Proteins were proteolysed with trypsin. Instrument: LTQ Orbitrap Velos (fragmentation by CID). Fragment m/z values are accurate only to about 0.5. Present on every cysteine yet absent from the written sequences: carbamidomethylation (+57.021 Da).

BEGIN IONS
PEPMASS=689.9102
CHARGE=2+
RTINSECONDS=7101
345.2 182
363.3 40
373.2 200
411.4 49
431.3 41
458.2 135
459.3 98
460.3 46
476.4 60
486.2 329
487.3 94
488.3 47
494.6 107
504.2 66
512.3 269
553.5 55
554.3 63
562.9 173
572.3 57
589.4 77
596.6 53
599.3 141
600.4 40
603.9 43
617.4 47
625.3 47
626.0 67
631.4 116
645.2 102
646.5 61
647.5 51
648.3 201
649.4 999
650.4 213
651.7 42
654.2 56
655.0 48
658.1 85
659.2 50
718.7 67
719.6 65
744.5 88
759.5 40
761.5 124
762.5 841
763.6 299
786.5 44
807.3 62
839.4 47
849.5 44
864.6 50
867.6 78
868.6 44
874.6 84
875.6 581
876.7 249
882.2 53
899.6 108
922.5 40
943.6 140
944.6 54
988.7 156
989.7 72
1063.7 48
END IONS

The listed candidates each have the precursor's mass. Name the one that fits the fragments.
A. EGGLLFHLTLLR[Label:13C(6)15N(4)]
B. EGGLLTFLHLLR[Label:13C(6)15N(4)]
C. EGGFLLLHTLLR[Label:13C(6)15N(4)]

C, that is, EGGFLLLHTLLR[Label:13C(6)15N(4)].

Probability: 99%
Fragment matches: y3 411.4, y4 512.3, y5 649.4, y6 762.5, y7 875.6, y8 988.7, b5 504.2, b6 617.4, b8 867.6, y5-H2O 631.4, y6-H2O 744.5, b4-H2O 373.2, b5-H2O 486.2, b6-H2O 599.3, b8-H2O 849.5, b10-H2O 1063.7, b5-H2O 13C 487.3, b6-H2O 13C 600.4, y5 13C 650.4, y6 13C 763.6, b8 13C 868.6, y7 13C 876.7, y8 13C 989.7